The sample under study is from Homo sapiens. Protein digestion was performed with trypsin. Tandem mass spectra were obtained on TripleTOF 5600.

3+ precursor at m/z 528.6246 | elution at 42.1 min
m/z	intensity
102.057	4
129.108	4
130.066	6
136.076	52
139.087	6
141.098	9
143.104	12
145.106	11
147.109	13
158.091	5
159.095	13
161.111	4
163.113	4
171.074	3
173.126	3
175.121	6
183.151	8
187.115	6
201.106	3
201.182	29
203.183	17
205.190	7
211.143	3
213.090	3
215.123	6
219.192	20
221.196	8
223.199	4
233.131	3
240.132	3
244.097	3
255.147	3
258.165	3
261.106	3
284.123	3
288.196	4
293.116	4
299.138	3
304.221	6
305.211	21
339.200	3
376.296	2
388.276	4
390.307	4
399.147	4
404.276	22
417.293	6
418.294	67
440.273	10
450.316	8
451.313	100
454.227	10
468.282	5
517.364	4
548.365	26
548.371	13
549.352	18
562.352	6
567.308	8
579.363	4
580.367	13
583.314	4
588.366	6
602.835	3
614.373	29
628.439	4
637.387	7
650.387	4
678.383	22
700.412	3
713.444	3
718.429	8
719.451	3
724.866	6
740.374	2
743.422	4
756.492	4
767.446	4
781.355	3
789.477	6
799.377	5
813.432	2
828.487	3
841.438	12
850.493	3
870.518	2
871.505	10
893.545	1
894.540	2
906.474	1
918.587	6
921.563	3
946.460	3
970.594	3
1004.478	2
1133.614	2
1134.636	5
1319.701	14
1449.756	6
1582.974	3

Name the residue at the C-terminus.
The residue is lysine (K).

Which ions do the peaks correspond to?
451.313 is y1, 580.367 is y2, 743.422 is y3, 906.474 is y4, 418.294 is b1, 678.383 is b3, 841.438 is b4, 562.352 is y2-18, 390.307 is a1, 650.387 is a3, 136.076 is Imm-Y, 305.211 is whole tag

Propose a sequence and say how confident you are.
(+304.21)-IMEYYEK(+304.21)
How sure: 0.95